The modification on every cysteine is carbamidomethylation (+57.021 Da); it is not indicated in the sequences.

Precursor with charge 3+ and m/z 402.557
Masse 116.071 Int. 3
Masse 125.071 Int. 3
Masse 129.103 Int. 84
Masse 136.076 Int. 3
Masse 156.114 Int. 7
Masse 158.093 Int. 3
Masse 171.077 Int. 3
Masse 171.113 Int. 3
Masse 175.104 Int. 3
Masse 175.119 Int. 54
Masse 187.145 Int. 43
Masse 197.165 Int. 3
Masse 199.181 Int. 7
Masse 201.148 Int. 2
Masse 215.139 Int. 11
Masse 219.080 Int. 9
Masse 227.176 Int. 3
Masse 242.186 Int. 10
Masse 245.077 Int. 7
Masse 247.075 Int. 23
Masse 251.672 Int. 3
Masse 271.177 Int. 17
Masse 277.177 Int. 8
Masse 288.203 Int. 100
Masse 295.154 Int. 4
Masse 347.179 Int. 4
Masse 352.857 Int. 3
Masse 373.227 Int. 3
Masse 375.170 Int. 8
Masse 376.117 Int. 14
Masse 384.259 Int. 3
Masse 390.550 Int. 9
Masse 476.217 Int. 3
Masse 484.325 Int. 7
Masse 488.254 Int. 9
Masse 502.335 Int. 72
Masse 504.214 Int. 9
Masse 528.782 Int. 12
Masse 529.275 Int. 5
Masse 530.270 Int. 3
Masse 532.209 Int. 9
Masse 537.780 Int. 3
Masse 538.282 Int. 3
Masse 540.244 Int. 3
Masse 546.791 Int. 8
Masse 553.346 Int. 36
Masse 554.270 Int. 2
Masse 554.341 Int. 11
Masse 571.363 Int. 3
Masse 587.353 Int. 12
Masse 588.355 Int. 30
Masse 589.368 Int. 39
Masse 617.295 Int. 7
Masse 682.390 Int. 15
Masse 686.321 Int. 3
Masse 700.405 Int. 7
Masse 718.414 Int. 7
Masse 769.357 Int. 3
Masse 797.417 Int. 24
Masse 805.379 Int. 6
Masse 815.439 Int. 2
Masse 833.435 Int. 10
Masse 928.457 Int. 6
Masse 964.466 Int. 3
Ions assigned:
y_2: 288.20
y_4: 502.34
y_1: 175.12
int. TL-CO: 187.15
y_5: 589.37
int. MD: 247.08
y_2-NH3: 271.18
int. MDE: 376.12
int. TL: 215.14
b_2: 242.19
y_7: 833.44
b_4: 488.25
int. MD-CO: 219.08
int. KMDE: 504.21
int. KMD: 375.17
y_9(2+): 546.79
y_6-H2O: 700.41
b_5: 617.30
int. LL-CO: 199.18
int. DE: 245.08
y_4-H2O: 484.33
y_6: 718.41
b_7: 805.38
y_3-NH3: 384.26
y_4(2+): 251.67
b_6-H2O: 686.32
y_5-H2O: 571.36
y_1-NH3: 158.09
b_3: 373.23
y_9-NH3(2+): 538.28
int. LL: 227.18
y_9-H2O(2+): 537.78
y_3(2+): 201.15
Likeliest peptide: LKMDESTLLR (confident)
Explained intensity: 62%
Source protein: TraB domain-containing protein (TRABD, Q9H4I3)
Protein positions: 115-124
Taxon: Homo sapiens
Order taken from the database: none

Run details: Sample species: Homo sapiens. The technique used to fragment the peptides was HCD.